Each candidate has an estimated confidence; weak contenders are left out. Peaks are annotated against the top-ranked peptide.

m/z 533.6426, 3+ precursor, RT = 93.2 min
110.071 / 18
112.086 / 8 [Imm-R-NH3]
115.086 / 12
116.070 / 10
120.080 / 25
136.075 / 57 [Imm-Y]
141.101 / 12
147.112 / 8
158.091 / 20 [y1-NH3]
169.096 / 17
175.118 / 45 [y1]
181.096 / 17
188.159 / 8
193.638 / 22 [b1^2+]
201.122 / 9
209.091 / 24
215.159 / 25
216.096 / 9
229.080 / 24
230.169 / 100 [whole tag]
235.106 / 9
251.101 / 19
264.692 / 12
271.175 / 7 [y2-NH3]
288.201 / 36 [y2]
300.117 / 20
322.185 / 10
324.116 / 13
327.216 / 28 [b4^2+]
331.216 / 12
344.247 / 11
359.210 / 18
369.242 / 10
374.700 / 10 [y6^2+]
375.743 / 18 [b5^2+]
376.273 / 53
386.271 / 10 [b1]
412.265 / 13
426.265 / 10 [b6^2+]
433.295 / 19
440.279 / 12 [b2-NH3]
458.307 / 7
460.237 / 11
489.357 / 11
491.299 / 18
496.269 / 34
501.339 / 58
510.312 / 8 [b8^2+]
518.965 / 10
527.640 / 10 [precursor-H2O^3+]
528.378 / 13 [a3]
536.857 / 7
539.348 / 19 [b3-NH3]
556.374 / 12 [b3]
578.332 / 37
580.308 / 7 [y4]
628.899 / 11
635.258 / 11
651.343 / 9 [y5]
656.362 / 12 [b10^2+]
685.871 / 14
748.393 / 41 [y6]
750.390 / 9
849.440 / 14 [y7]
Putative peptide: [+229.1629]-RAVPPTPAYELR (0.99)
Elemental formula: C70[13C]4H120N19[15N]O19 | Matched intensity: 44% | Bonds covered: 9 of 11 | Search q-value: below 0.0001 | Observed mass: 1597.906 Da | Order taken from the database: A2-V3, Y9-E10

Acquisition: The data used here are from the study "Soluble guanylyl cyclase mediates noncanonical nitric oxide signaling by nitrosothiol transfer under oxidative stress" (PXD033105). Species listed for the study: Mus musculus and Rattus norvegicus. Peptides were generated by digestion with trypsin. Acquisition was done on Q Exactive HF.